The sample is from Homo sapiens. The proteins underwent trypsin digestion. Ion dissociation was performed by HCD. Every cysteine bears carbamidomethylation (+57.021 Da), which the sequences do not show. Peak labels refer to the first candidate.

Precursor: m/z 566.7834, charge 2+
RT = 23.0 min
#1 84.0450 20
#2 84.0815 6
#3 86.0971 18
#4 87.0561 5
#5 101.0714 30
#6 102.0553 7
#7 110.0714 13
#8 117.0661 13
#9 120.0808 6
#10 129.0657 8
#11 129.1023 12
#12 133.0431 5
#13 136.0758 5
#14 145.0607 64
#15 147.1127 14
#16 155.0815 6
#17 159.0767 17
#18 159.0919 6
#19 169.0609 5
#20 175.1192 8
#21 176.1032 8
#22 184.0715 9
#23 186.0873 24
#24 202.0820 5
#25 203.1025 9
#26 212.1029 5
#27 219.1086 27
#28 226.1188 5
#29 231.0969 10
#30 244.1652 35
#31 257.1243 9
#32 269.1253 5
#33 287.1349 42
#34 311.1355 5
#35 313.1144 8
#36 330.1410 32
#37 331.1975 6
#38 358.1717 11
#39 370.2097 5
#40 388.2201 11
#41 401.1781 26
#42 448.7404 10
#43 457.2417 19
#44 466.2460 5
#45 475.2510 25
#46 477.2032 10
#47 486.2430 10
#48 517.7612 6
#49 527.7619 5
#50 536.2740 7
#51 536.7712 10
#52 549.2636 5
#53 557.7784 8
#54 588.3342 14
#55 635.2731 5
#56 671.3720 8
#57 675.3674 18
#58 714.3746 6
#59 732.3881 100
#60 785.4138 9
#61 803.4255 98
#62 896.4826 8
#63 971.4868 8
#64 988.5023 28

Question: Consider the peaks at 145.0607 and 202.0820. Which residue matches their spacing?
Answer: The peaks are 57.0213 apart, matching glycine (G) with residue mass 57.0215.

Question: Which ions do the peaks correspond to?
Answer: 147.1127 = y1+, 244.1652 = y2+, 331.1975 = y3+, 388.2201 = y4+, 475.2510 = y5+, 588.3342 = y6+, 675.3674 = y7+, 732.3881 = y8+, 803.4255 = y9+, 466.2460 = y10++, 988.5023 = y11+, 145.0607 = b1+, 202.0820 = b2+, 330.1410 = b3+, 401.1781 = b4+, 129.1023 = y1-H2O+, 370.2097 = y4-H2O+, 457.2417 = y5-H2O+, 714.3746 = y8-H2O+, 785.4138 = y9-H2O+, 971.4868 = y11-NH3+, 486.2430 = y11-NH3++, 184.0715 = b2-H2O+, 313.1144 = b3-NH3+, 117.0661 = a1+, 557.7784 = p-H2O++, 129.0657 = int AG, 186.0873 = int GQ, 257.1243 = int GQA, 84.0450 = imm(Q-NH3), 84.0815 = imm(K-NH3), 86.0971 = imm(L/I), 101.0714 = imm(Q)

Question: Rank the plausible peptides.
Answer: [Carbamyl]-TGQAGSLSGSPK 99%

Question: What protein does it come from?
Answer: MYND-type zinc finger-containing chromatin reader ZMYND8 (ZMYND8, Q9ULU4), residues 481 to 492.